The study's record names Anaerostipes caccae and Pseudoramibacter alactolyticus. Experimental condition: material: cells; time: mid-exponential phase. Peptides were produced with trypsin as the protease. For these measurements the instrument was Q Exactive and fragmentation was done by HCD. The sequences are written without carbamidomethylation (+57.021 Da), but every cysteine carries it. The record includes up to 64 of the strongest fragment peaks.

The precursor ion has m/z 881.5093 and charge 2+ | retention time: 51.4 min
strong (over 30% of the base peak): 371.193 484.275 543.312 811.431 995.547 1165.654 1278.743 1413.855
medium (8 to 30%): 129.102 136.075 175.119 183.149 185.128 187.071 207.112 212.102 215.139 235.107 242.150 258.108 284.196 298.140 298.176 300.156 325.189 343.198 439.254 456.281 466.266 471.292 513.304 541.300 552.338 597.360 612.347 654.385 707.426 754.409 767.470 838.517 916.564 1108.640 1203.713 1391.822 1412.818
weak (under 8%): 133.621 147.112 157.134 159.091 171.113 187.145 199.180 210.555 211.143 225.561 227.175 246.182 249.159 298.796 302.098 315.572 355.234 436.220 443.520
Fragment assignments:
y1-H2O: 129.102
y1: 147.112
a2: 157.134
int. IG: 171.113
b2: 185.128
int. GE: 187.071
int. II-CO: 199.180
int. PN: 212.102
int. II: 227.175
b3: 242.150
y2: 246.182
int. AGE: 258.108
int. IIG: 284.196
int. PAE: 298.140
int. GEI: 300.156
a4: 343.198
int. GILA: 355.234
b4: 371.193
a5: 456.281
b5-H2O: 466.266
b5: 484.275
y5: 543.312
b6: 597.360
b7: 654.385
y7: 754.409
b8: 767.470
y8: 811.431
y10: 995.547
y11: 1108.640
y12: 1165.654
y13: 1278.743
y14: 1391.822
Peptide: LAGEIIGILAGPNPAEVK (prob. 99%)
PTMs: none; Elemental formula: C80H136N20O24; Calculated mass: 1761.0036 Da; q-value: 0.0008; Organism: Pseudoramibacter alactolyticus; Residues whose order the peaks leave open: L1-A2, L9-A10, P12-N13, P14-E16